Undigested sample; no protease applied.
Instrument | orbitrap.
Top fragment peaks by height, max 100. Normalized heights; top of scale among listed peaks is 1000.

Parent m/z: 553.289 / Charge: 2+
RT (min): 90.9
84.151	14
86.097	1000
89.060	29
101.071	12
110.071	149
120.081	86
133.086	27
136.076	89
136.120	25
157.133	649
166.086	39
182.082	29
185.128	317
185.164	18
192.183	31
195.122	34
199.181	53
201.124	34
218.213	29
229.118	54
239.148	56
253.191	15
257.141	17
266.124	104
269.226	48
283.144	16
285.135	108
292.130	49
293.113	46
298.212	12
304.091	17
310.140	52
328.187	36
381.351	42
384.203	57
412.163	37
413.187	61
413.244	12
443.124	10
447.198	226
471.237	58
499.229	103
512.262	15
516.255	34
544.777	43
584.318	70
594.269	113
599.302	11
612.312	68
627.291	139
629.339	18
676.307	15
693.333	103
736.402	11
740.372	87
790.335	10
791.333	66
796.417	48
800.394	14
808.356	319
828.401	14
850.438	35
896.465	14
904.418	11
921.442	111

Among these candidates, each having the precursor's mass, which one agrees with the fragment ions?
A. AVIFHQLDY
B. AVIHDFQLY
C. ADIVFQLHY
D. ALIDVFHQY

Result: D, ALIDVFHQY. Number of matched b and y ions: 1 for A, 1 for B, 1 for C and 10 for D.

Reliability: 99%
Peak assignments: 86.097: immonium L/I | 101.071: immonium Q | 110.071: immonium H | 120.081: immonium F | 136.076: immonium Y | 157.133: a2 | 182.082: y1 | 185.128: b2 | 201.124: int(ID-CO) | 229.118: int(ID) | 257.141: int(FH-CO) | 266.124: int(HQ) | 285.135: int(FH) | 292.130: y2-H2O | 293.113: y2-NH3 | 298.212: b3 | 310.140: y2 | 328.187: int(IDV) | 384.203: int(VFH) | 413.244: b4 | 447.198: y3 | 499.229: int(DVFH) | 512.262: int(VFHQ) | 544.777: parent-NH3++ | 594.269: y4 | 676.307: y5-NH3 | 693.333: y5 | 791.333: y6-NH3 | 808.356: y6 | 904.418: y7-NH3 | 921.442: y7